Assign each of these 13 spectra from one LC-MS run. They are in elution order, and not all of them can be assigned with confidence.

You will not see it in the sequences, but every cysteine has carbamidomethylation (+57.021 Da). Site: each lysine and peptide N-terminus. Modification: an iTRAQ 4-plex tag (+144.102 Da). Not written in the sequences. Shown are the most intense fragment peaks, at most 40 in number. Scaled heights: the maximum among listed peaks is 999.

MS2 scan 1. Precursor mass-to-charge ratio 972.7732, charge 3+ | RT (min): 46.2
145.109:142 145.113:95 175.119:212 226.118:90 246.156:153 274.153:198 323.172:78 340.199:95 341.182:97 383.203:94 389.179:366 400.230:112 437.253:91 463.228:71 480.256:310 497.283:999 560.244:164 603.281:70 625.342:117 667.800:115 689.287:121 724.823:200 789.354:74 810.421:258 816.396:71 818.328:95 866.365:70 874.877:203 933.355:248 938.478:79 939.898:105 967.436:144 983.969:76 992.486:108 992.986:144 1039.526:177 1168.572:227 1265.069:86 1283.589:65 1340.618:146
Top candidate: EDGNEEDKENQGDETQGQQPPQR [near certain]
Calculated monoisotopic mass: 2915.3009 Da
Precursor error: -1.1 ppm
Marked peaks:
145.109 142 cleaved tag
145.113 95 ?
175.119 212 y1
226.118 90 QP internal
246.156 153 a1
274.153 198 b1
323.172 78 QPP internal
340.199 95 ?
341.182 97 ?
383.203 94 y3-NH3
389.179 366 b2
400.230 112 y3
437.253 91 ?
463.228 71 ?
480.256 310 y4-NH3
497.283 999 y4
560.244 164 b4
603.281 70 b8++
625.342 117 y5
667.800 115 b9++
689.287 121 b5
724.823 200 b10++
789.354 74 ?
810.421 258 y7
816.396 71 ?
818.328 95 b6
866.365 70 b13-NH3++
874.877 203 b13++
933.355 248 b7
938.478 79 y8
939.898 105 ?
967.436 144 ?
983.969 76 y16-NH3++
992.486 108 y16++
992.986 144 y16++ isotope
1039.526 177 y9
1168.572 227 y10
1265.069 86 ?
1283.589 65 y11
1340.618 146 y12

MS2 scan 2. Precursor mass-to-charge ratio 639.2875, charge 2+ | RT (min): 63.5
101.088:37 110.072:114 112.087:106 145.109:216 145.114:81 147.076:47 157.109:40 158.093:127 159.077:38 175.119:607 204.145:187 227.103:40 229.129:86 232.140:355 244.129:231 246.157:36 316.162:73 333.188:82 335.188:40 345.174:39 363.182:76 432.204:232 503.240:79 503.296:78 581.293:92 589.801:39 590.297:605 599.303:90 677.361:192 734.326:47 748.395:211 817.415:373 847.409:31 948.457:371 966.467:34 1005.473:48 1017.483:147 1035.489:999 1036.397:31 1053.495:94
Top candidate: SMS[Phospho]ASSGLSAR [near certain]
Calculated monoisotopic mass: 1276.5605 Da
Precursor error: -0.0 ppm
Marked peaks:
101.088 37 ?
110.072 114 ?
112.087 106 imm. R-NH3
145.109 216 cleaved tag
145.114 81 ?
147.076 47 ?
157.109 40 y1-H2O
158.093 127 y1-NH3
159.077 38 AS internal
175.119 607 y1
204.145 187 a1
227.103 40 ?
229.129 86 y2-NH3
232.140 355 b1
244.129 231 ?
246.157 36 y2
316.162 73 y3-NH3
333.188 82 y3
335.188 40 a2
345.174 39 b2-H2O
363.182 76 b2
432.204 232 b3-H3PO4
503.240 79 b4-H3PO4
503.296 78 y5
581.293 92 ?
589.801 39 ?
590.297 605 prec-H3PO4++
599.303 90 ?
677.361 192 y7
734.326 47 b7-H3PO4
748.395 211 y8
817.415 373 y9-H3PO4
847.409 31 b8-H3PO4
948.457 371 y10-H3PO4
966.467 34 ?
1005.473 48 b10-H3PO4
1017.483 147 ?
1035.489 999 ?
1036.397 31 ?
1053.495 94 ?

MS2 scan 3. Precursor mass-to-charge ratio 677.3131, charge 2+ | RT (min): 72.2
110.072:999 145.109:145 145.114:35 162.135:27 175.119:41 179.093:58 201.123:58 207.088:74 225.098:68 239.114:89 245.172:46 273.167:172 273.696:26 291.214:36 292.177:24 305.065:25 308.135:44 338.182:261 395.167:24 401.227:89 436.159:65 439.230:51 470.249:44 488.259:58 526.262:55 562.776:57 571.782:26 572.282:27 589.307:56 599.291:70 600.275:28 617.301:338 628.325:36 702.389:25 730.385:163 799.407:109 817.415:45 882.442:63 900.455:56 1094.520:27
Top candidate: QQSEISTHS[Phospho]I [very likely] or QQSEIST[Phospho]HSI [long shot]
These differ only in where the modification sits.
Calculated monoisotopic mass: 1352.6095 Da
Precursor error: +1.6 ppm
Marked peaks (first sequence):
110.072 999 imm. H
145.109 145 cleaved tag
145.114 35 ?
162.135 27 ?
175.119 41 ?
179.093 58 ?
201.123 58 y2-H3PO4
207.088 74 ?
225.098 68 ?
239.114 89 TH internal
245.172 46 a1
273.167 172 b1
273.696 26 ?
291.214 36 ?
292.177 24 ?
305.065 25 HS[Phospho] internal
308.135 44 ?
338.182 261 y3-H3PO4
395.167 24 ?
401.227 89 b2
436.159 65 y3
439.230 51 y4-H3PO4
470.249 44 b3-H2O
488.259 58 b3
526.262 55 y5-H3PO4
562.776 57 b9-H3PO4++
571.782 26 ?
572.282 27 ?
589.307 56 a4
599.291 70 b4-H2O
600.275 28 b4-NH3
617.301 338 b4
628.325 36 prec-H3PO4++
702.389 25 a5
730.385 163 b5
799.407 109 b6-H2O
817.415 45 b6
882.442 63 ?
900.455 56 b7-H2O
1094.520 27 ?

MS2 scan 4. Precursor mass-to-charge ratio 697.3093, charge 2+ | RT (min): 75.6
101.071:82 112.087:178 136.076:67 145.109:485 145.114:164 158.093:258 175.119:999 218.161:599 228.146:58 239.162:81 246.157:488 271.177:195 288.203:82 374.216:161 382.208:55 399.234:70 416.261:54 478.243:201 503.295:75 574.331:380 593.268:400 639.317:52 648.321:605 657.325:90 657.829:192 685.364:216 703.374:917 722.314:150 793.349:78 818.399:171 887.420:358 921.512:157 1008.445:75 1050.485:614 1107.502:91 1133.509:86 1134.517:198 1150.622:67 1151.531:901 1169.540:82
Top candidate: TYS[Phospho]DEASQLR [near certain]
Calculated monoisotopic mass: 1392.6044 Da
Precursor error: -0.3 ppm
Marked peaks:
101.071 82 imm. Q
112.087 178 imm. R-NH3
136.076 67 imm. Y
145.109 485 cleaved tag
145.114 164 ?
158.093 258 y1-NH3
175.119 999 y1
218.161 599 a1
228.146 58 ?
239.162 81 ?
246.157 488 b1
271.177 195 y2-NH3
288.203 82 y2
374.216 161 ?
382.208 55 ?
399.234 70 y3-NH3
416.261 54 y3
478.243 201 b3-H3PO4
503.295 75 y4
574.331 380 y5
593.268 400 b4-H3PO4
639.317 52 ?
648.321 605 prec-H3PO4++
657.325 90 ?
657.829 192 ?
685.364 216 y6-H2O
703.374 917 y6
722.314 150 b5-H3PO4
793.349 78 b6-H3PO4
818.399 171 y7
887.420 358 y8-H3PO4
921.512 157 ?
1008.445 75 b8-H3PO4
1050.485 614 y9-H3PO4
1107.502 91 ?
1133.509 86 ?
1134.517 198 ?
1150.622 67 ?
1151.531 901 ?
1169.540 82 ?

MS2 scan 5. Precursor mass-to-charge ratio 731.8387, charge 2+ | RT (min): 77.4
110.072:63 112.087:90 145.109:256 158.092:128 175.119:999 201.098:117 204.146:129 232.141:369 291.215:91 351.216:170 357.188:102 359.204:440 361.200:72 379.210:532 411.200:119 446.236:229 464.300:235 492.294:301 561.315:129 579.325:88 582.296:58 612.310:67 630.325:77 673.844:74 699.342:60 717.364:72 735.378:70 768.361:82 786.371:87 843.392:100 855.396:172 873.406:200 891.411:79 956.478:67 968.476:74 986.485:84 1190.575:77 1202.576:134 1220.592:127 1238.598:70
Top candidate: SFISSS[Phospho]PSSPSR [likely] or SFISS[Phospho]SPSSPSR [long shot]
These differ only in where the modification sits.
Marked peaks (first sequence):
110.072 63 ?
112.087 90 imm. R-NH3
145.109 256 cleaved tag
158.092 128 y1-NH3
175.119 999 y1
201.098 117 ?
204.146 129 a1
232.141 369 b1
291.215 91 ?
351.216 170 a2
357.188 102 ?
359.204 440 y3
361.200 72 b2-H2O
379.210 532 b2
411.200 119 ?
446.236 229 y4
464.300 235 a3
492.294 301 b3
561.315 129 b4-H2O
579.325 88 b4
582.296 58 ?
612.310 67 y6-H2O
630.325 77 y6
673.844 74 ?
699.342 60 y7-H3PO4
717.364 72 ?
735.378 70 b6-H3PO4
768.361 82 ?
786.371 87 y8-H3PO4
843.392 100 ?
855.396 172 ?
873.406 200 y9-H3PO4
891.411 79 ?
956.478 67 ?
968.476 74 ?
986.485 84 y10-H3PO4
1190.575 77 b11-H3PO4
1202.576 134 ?
1220.592 127 ?
1238.598 70 ?

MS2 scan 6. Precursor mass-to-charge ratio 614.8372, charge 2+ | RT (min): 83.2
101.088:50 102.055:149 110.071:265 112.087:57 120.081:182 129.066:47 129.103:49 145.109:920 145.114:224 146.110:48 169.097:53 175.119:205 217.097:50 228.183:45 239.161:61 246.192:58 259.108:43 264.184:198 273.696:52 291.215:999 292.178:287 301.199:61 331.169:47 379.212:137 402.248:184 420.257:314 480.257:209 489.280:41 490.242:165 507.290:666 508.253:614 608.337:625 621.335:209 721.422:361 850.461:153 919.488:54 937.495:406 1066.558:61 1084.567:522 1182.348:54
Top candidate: FSELTSEK [near certain]
Calculated monoisotopic mass: 1227.6591 Da
Precursor error: +0.6 ppm
Marked peaks:
101.088 50 ?
102.055 149 imm. E
110.071 265 ?
112.087 57 ?
120.081 182 imm. F
129.066 47 ?
129.103 49 ?
145.109 920 cleaved tag
145.114 224 ?
146.110 48 cleaved tag isotope
169.097 53 ?
175.119 205 ?
217.097 50 ?
228.183 45 ?
239.161 61 ?
246.192 58 ?
259.108 43 ?
264.184 198 a1
273.696 52 ?
291.215 999 y1
292.178 287 b1
301.199 61 ?
331.169 47 ?
379.212 137 b2
402.248 184 y2-H2O
420.257 314 y2
480.257 209 a3
489.280 41 y3-H2O
490.242 165 b3-H2O
507.290 666 y3
508.253 614 b3
608.337 625 y4
621.335 209 b4
721.422 361 y5
850.461 153 y6
919.488 54 y7-H2O
937.495 406 y7
1066.558 61 ?
1084.567 522 ?
1182.348 54 ?

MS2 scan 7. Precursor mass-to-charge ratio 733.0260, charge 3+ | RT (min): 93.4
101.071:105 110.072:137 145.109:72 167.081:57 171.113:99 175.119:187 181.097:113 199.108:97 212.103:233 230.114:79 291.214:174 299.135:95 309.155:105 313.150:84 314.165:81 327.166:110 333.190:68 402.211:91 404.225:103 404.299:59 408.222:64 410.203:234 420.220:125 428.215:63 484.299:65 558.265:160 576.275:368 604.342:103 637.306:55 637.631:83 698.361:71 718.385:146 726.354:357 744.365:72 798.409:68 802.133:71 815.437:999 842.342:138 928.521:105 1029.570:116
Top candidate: STSSS[Phospho]PAPTQTLPNSITQR [likely] or STSS[Phospho]SPAPTQTLPNSITQR [long shot]
These differ only in where the modification sits.
Marked peaks (first sequence):
101.071 105 imm. Q
110.072 137 ?
145.109 72 cleaved tag
167.081 57 ?
171.113 99 PT-CO internal
175.119 187 y1
181.097 113 PT-H2O internal
199.108 97 PT internal
212.103 233 PN internal
230.114 79 TQ internal
291.214 174 ?
299.135 95 PNS internal
309.155 105 PTQ-H2O internal
313.150 84 ?
314.165 81 ?
327.166 110 PTQ internal
333.190 68 b2
402.211 91 b3-H2O
404.225 103 y3
404.299 59 ?
408.222 64 y7++
410.203 234 ?
420.220 125 b3
428.215 63 PTQT internal
484.299 65 ?
558.265 160 ?
576.275 368 b5-H3PO4
604.342 103 y5
637.306 55 ?
637.631 83 ?
698.361 71 ?
718.385 146 y6
726.354 357 ?
744.365 72 b7-H3PO4
798.409 68 y7-NH3
802.133 71 ?
815.437 999 y7
842.342 138 b7
928.521 105 y8
1029.570 116 y9

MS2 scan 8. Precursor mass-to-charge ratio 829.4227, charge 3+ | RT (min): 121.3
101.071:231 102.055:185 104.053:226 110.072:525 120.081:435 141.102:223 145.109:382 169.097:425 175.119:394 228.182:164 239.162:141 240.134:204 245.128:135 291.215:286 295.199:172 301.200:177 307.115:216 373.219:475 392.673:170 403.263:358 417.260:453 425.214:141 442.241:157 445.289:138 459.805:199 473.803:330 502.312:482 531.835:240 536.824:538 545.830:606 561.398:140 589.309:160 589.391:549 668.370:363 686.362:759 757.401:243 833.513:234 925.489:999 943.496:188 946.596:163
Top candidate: TAKPFLGSMNQPAAPFS[Phospho]PTR [near certain]
Calculated monoisotopic mass: 2485.2433 Da
Precursor error: +1.2 ppm
Marked peaks:
101.071 231 imm. Q
102.055 185 ?
104.053 226 imm. M
110.072 525 ?
120.081 435 imm. F
141.102 223 PA-CO internal
145.109 382 cleaved tag
169.097 425 PA internal
175.119 394 y1
228.182 164 ?
239.162 141 ?
240.134 204 PAA internal
245.128 135 PF internal
291.215 286 ?
295.199 172 b3++
301.200 177 ?
307.115 216 ?
373.219 475 y3
392.673 170 y6++
403.263 358 ?
417.260 453 b5++
425.214 141 ?
442.241 157 y4-H3PO4
445.289 138 ?
459.805 199 ?
473.803 330 b6++
502.312 482 b7++
531.835 240 ?
536.824 538 b8-H2O++
545.830 606 b8++
561.398 140 a3
589.309 160 y5-H3PO4
589.391 549 b3
668.370 363 b10++
686.362 759 y6-H3PO4
757.401 243 y7-H3PO4
833.513 234 b5
925.489 999 y9-H3PO4
943.496 188 ?
946.596 163 b6

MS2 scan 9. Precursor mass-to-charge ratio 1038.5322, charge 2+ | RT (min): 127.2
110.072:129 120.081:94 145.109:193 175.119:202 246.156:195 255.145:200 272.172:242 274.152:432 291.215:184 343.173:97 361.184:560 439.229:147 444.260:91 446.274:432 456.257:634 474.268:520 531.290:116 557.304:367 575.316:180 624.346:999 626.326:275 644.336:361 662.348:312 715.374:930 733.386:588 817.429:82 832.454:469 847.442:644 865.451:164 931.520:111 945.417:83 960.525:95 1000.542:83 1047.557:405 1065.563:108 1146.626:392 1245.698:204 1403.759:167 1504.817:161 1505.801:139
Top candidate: ESITSAVVSLPGS[Phospho]PAPSPR [near certain]
Calculated monoisotopic mass: 2075.0422 Da
Precursor error: +3.7 ppm
Marked peaks:
110.072 129 ?
120.081 94 ?
145.109 193 cleaved tag
175.119 202 y1
246.156 195 a1
255.145 200 y2-NH3
272.172 242 y2
274.152 432 b1
291.215 184 ?
343.173 97 b2-H2O
361.184 560 b2
439.229 147 y4-NH3
444.260 91 ?
446.274 432 a3
456.257 634 y4
474.268 520 b3
531.290 116 ?
557.304 367 b4-H2O
575.316 180 b4
624.346 999 y6
626.326 275 ?
644.336 361 b5-H2O
662.348 312 b5
715.374 930 b6-H2O
733.386 588 b6
817.429 82 ?
832.454 469 b7
847.442 644 y9-H3PO4
865.451 164 ?
931.520 111 b8
945.417 83 y9
960.525 95 y10-H3PO4
1000.542 83 b9-H2O
1047.557 405 y11-H3PO4
1065.563 108 ?
1146.626 392 y12-H3PO4
1245.698 204 y13-H3PO4
1403.759 167 y15-H3PO4
1504.817 161 y16-H3PO4
1505.801 139 ?

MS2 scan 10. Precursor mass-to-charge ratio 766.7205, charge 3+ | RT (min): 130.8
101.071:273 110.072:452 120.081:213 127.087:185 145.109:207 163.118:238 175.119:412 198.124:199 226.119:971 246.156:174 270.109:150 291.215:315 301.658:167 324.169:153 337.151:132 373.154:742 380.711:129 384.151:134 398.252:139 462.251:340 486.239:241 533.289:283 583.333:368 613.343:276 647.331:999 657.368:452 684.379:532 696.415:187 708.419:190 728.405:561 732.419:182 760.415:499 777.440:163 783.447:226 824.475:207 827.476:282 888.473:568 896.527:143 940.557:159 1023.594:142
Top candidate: VAM[Oxidation]ANIQPQM[Oxidation]LVAGATS[Phospho]IAR [toss-up] or VAM[Oxidation]ANIQPQM[Oxidation]LVAGAT[Phospho]SIAR [long shot]
These differ only in where the modification sits.
Marked peaks (first sequence):
101.071 273 imm. Q
110.072 452 ?
120.081 213 ?
127.087 185 ?
145.109 207 cleaved tag
163.118 238 ?
175.119 412 y1
198.124 199 ?
226.119 971 ?
246.156 174 y2
270.109 150 ?
291.215 315 ?
301.658 167 ?
324.169 153 ?
337.151 132 ?
373.154 742 PQM[Oxidation] internal
380.711 129 ?
384.151 134 ?
398.252 139 b3-CH4SO
462.251 340 b3
486.239 241 PQM[Oxidation]L internal
533.289 283 b4
583.333 368 b5-CH4SO
613.343 276 ?
647.331 999 b5
657.368 452 y7-H3PO4
684.379 532 ?
696.415 187 b6-CH4SO
708.419 190 ?
728.405 561 y8-H3PO4
732.419 182 a6
760.415 499 b6
777.440 163 ?
783.447 226 ?
824.475 207 b7-CH4SO
827.476 282 y9-H3PO4
888.473 568 b7
896.527 143 ?
940.557 159 y10-H3PO4
1023.594 142 ?

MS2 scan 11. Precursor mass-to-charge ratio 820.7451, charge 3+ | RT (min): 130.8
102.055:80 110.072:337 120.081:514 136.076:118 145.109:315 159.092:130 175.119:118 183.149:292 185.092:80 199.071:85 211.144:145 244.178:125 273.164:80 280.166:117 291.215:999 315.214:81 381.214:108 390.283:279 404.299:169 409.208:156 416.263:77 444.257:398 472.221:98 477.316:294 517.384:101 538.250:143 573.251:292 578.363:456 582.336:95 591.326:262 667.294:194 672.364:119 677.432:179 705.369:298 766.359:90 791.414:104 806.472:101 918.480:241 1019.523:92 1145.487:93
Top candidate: VAEFNNVTPLS[Phospho]EEEVTSVK [very likely]
Calculated monoisotopic mass: 2459.2076 Da
Precursor error: +2.4 ppm
Marked peaks:
102.055 80 imm. E
110.072 337 ?
120.081 514 imm. F
136.076 118 ?
145.109 315 cleaved tag
159.092 130 ?
175.119 118 ?
183.149 292 PL-CO internal
185.092 80 ?
199.071 85 ?
211.144 145 PL internal
244.178 125 b1
273.164 80 ?
280.166 117 ?
291.215 999 y1
315.214 81 b2
381.214 108 ?
390.283 279 y2
404.299 169 ?
409.208 156 ?
416.263 77 a3
444.257 398 b3
472.221 98 ?
477.316 294 y3
517.384 101 ?
538.250 143 ?
573.251 292 ?
578.363 456 y4
582.336 95 ?
591.326 262 b4
667.294 194 ?
672.364 119 y11-H3PO4++
677.432 179 y5
705.369 298 b5
766.359 90 ?
791.414 104 ?
806.472 101 y6
918.480 241 b7
1019.523 92 b8
1145.487 93 ?

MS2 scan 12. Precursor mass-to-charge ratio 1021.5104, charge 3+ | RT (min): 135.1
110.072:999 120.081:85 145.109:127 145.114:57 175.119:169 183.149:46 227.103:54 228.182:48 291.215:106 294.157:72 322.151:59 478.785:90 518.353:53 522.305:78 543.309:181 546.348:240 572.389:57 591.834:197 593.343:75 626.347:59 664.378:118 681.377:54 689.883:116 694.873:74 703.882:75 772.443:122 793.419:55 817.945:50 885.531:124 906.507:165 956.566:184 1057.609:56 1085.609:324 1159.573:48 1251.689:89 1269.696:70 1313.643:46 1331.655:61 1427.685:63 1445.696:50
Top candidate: EKPELAEPSHLNGPSS[Phospho]DLEAAFLSR [toss-up] or EKPELAEPSHLNGPS[Phospho]SDLEAAFLSR [toss-up]
These differ only in where the modification sits.
Marked peaks (first sequence):
110.072 999 imm. H
120.081 85 imm. F
145.109 127 cleaved tag
145.114 57 ?
175.119 169 y1
183.149 46 ?
227.103 54 PE internal
228.182 48 ?
291.215 106 ?
294.157 72 ?
322.151 59 PSH internal
478.785 90 b6++
518.353 53 a2
522.305 78 y4
543.309 181 b7++
546.348 240 b2
572.389 57 ?
591.834 197 b8++
593.343 75 y5
626.347 59 b9-H2O++
664.378 118 y6
681.377 54 ?
689.883 116 ?
694.873 74 b10-H2O++
703.882 75 b10++
772.443 122 b4
793.419 55 y7
817.945 50 ?
885.531 124 b5
906.507 165 y8
956.566 184 b6
1057.609 56 a7
1085.609 324 b7
1159.573 48 ?
1251.689 89 b9-H2O
1269.696 70 b9
1313.643 46 ?
1331.655 61 y13-H3PO4
1427.685 63 ?
1445.696 50 y14-H3PO4

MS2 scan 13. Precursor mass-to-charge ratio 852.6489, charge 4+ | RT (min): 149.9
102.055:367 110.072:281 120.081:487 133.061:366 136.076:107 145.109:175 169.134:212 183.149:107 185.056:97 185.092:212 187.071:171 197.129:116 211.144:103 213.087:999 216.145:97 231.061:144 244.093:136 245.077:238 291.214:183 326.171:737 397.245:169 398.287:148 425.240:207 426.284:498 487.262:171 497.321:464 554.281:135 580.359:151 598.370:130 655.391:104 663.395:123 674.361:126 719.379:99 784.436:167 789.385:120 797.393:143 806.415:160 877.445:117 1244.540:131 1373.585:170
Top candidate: APLATGEDDDDEVPDLVENFDEASKNEAN [very likely]
Calculated monoisotopic mass: 3406.5416 Da
Precursor error: +7.3 ppm
Marked peaks:
102.055 367 imm. E
110.072 281 ?
120.081 487 imm. F
133.061 366 y1
136.076 107 ?
145.109 175 cleaved tag
169.134 212 VP-CO internal
183.149 107 PL-CO internal
185.056 97 ?
185.092 212 PD-CO internal
187.071 171 y2-NH3
197.129 116 VP internal
211.144 103 PL internal
213.087 999 PD internal
216.145 97 b1
231.061 144 DD internal
244.093 136 EN internal
245.077 238 ED internal
291.214 183 ?
326.171 737 EVP internal
397.245 169 ?
398.287 148 a3
425.240 207 VPDL internal
426.284 498 b3
487.262 171 ?
497.321 464 b4
554.281 135 PDLVE internal
580.359 151 b5-H2O
598.370 130 b5
655.391 104 b6
663.395 123 ?
674.361 126 ?
719.379 99 y5
784.436 167 b7
789.385 120 y6-NH3
797.393 143 ?
806.415 160 y6
877.445 117 y7
1244.540 131 b11
1373.585 170 b12

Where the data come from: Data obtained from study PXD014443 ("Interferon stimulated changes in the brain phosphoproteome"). Material from Mus musculus was analysed. Enzyme used for proteolysis: trypsin. The data come from Q Exactive.